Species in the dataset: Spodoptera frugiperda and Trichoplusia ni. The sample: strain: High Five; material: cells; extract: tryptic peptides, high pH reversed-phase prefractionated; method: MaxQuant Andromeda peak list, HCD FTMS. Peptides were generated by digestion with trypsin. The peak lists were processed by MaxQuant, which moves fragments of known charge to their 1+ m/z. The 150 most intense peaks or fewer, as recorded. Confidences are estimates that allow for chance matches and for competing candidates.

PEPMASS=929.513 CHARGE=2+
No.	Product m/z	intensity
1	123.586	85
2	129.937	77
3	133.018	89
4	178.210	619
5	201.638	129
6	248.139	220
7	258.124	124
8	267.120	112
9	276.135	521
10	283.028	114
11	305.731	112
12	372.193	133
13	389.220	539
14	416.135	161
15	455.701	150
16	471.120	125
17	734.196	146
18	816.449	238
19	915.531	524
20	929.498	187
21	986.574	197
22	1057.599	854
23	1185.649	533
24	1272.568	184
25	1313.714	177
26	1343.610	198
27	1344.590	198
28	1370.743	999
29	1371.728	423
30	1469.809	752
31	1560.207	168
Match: QFIVGQQAAVETVAAAVR
Probability correct: 0.99
Next best: nothing close
Modifications: none | Elemental formula: C82H136N24O25 | Theoretical neutral mass: 1857.0108 Da | Cleavages seen: 10 of 17 | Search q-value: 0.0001 | Protein match: Caseinolytic peptidase B protein homolog isoform X1 (LOC118263359, A0A2H1WSK3) | Order not shown by the fragments: Q1-F2, E11-V13, A14-R18
Peak assignments:
- 816.449: y8
- 915.531: y9 +V
- 986.574: y10 +A
- 1057.599: y11 +A
- 1185.649: y12 +Q
- 1313.714: y13 +Q
- 1370.743: y14 +G
- 1469.809: y15 +V
- 276.135: b2 +QF
- 389.220: b3 +I
- 1371.728: b13
- 258.124: b2-H2O
- 372.193: b3-NH3
- 248.139: a2